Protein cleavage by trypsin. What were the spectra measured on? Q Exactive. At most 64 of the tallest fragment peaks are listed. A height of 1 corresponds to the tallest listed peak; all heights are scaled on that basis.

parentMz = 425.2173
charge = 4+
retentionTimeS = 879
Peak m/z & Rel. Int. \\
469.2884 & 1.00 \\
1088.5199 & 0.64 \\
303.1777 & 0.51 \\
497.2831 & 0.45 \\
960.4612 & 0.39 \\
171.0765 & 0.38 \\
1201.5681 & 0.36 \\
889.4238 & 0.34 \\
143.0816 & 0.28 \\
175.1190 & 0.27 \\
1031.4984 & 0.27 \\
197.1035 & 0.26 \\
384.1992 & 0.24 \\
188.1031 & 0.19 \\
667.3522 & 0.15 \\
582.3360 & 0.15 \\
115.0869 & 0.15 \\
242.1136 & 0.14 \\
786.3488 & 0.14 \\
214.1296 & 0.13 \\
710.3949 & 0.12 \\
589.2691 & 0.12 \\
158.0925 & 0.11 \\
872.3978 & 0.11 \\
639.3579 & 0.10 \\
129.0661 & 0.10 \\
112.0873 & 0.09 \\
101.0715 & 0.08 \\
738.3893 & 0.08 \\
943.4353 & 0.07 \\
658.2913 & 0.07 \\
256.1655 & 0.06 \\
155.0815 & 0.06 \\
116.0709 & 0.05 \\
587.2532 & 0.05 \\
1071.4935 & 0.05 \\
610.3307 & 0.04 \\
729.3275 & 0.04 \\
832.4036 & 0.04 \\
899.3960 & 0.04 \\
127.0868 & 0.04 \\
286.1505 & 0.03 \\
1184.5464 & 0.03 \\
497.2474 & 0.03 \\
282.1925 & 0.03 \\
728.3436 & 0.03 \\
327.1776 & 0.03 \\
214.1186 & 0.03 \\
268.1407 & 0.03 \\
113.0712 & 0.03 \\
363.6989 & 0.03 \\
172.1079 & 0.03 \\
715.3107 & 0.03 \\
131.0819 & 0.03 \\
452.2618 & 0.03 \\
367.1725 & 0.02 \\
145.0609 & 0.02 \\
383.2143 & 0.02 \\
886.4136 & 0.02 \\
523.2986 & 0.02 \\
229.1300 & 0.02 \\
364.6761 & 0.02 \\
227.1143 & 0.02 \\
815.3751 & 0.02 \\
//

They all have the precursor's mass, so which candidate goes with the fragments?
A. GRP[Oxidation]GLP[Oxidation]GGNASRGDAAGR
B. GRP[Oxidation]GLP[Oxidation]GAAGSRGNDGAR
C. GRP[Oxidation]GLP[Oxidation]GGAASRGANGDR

GRP[Oxidation]GLP[Oxidation]GAAGSRGNDGAR, choice B.

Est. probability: 0.90
Assignments: 175.1190 (y1); 303.1777 (y3); 589.2691 (y6); 832.4036 (y8); 889.4238 (y9); 960.4612 (y10); 1031.4984 (y11); 1088.5199 (y12); 1201.5681 (y13); 214.1296 (b2); 327.1776 (b3); 384.1992 (b4); 497.2831 (b5); 610.3307 (b6); 667.3522 (b7); 738.3893 (b8); 158.0925 (y1-NH3); 229.1300 (y2-NH3); 286.1505 (y3-NH3); 728.3436 (y7-NH3); 364.6761 (y7-NH3++); 815.3751 (y8-NH3); 872.3978 (y9-NH3); 943.4353 (y10-NH3); 1071.4935 (y12-NH3); 1184.5464 (y13-NH3); 197.1035 (b2-NH3); 367.1725 (b4-NH3); 469.2884 (a5); 582.3360 (a6); 639.3579 (a7); 710.3949 (a8); 101.0715 (int GA-CO); 115.0869 (int AA-CO); 129.0661 (int GA); 143.0816 (int AA); 145.0609 (int GS); 171.0765 (int P[Oxidation]G); 242.1136 (int P[Oxidation]GA); 112.0873 (imm(R-NH3))